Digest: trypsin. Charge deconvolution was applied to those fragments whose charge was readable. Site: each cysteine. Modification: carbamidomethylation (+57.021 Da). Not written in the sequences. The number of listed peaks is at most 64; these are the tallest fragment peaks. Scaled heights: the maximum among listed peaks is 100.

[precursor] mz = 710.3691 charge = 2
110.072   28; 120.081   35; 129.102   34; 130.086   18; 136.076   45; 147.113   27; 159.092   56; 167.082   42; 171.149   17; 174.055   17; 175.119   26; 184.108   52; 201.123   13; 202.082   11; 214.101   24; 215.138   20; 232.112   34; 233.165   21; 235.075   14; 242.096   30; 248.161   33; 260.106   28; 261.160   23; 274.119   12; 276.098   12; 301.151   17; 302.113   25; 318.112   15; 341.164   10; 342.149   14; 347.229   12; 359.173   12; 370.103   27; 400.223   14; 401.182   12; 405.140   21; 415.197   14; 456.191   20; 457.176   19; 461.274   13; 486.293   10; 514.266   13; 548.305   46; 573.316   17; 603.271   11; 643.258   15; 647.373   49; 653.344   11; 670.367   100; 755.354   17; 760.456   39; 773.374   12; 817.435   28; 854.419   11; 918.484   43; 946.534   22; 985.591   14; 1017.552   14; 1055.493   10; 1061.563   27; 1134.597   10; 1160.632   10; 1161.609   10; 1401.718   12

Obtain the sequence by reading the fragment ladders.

The neutral mass of the precursor (m/z 710.3691, 2+) is 1418.724 Da.

y-ion series, C-terminus onward, starting at 19.018 (water plus a proton):
y1 147.113: +128.095 = K
y2 248.161: +101.048 = T
y3 347.229: +99.068 = V
y4 461.274: +114.045 = N
y5 548.305: +87.031 = S
y6 647.373: +99.068 = V
y7 760.456: +113.083 = L/I
y8 946.534: +186.078 = W
y9 1061.563: +115.029 = D
y10 1160.632: +99.069 = V
What is left from the last y ion to MH+: 259.10 = a gap that fits C(+57.02) + V, or M + Q (order open)

Series: b; read from: N-terminus; start: a proton (1.007):
b2 260.106: +259.099 = a gap that fits C(+57.02) + V, or M + Q (order open)
b3 359.173: +99.067 = V

These singly charged ions give only part of the sequence: [gap 259.099]VDWLVSNVTK. I and L are not distinguished.

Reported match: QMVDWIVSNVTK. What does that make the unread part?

259.099 = QM (calculated 259.099)
Its calculated mass is 1418.723 Da, and the precursor gives 1418.724.

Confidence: 0.99
Fragment assignments: 129.10 (y1-H2O), 130.09 (y1-NH3), 147.11 (y1), 159.09 (Imm-W), 232.11 (a2), 242.10 (b2-H2O), 248.16 (y2), 260.11 (b2), 301.15 (int. VSN), 341.16 (b3-H2O), 342.15 (b3-NH3), 347.23 (y3), 359.17 (b3), 401.18 (int. VDW), 415.20 (int. DWI), 456.19 (b4-H2O), 457.18 (b4-NH3), 461.27 (y4), 514.27 (int. VDWI), 548.31 (y5), 643.26 (b5-NH3), 647.37 (y6), 755.35 (b6-H2O), 760.46 (y7), 854.42 (b7-H2O), 946.53 (y8), 1055.49 (b9-H2O), 1061.56 (y9), 1160.63 (y10)